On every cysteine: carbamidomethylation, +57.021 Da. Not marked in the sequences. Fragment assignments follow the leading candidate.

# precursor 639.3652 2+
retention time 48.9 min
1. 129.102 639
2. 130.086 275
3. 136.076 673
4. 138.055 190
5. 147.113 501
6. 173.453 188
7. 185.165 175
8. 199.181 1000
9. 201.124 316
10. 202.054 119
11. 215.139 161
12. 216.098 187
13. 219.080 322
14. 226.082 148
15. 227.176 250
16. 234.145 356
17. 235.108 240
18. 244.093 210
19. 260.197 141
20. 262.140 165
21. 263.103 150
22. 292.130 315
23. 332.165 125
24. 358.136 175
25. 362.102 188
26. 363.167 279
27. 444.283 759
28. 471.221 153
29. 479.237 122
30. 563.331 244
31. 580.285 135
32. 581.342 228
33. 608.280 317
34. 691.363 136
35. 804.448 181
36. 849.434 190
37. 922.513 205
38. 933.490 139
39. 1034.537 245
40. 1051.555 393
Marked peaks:
* 147.113 = y1
* 234.145 = y2
* 444.283 = y4
* 581.342 = y5
* 922.513 = y8
* 1051.555 = y9
* 227.176 = b2
* 129.102 = y1-H2O
* 130.086 = y1-NH3
* 563.331 = y5-H2O
* 1034.537 = y9-NH3
* 199.181 = a2
* 201.124 = internal IS
* 216.098 = internal EN-CO
* 226.082 = internal EN-H2O
* 244.093 = internal EN
* 358.136 = internal ENN
* 471.221 = internal IENN
* 479.237 = internal NNIH
Top candidate: IIENNIHPISK (confident)
PTMs: none; Formula: C57H96N16O17; Calculated mass: 1276.7139 Da; Cleavages seen: 6 of 10; Source protein: Disulfide isomerase (HMPREF0397_0026, D5R9Z1); Location: 237-247; Taxon: Fusobacterium nucleatum; Measured neutral mass: 1276.716 Da; Order not shown by the fragments: N4-I6, P8-I9

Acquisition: Sampled organism(s): Fusobacterium nucleatum subsp. nucleatum ATCC 23726. Digest: trypsin. Fragmentation: HCD; instrument: Orbitrap Fusion.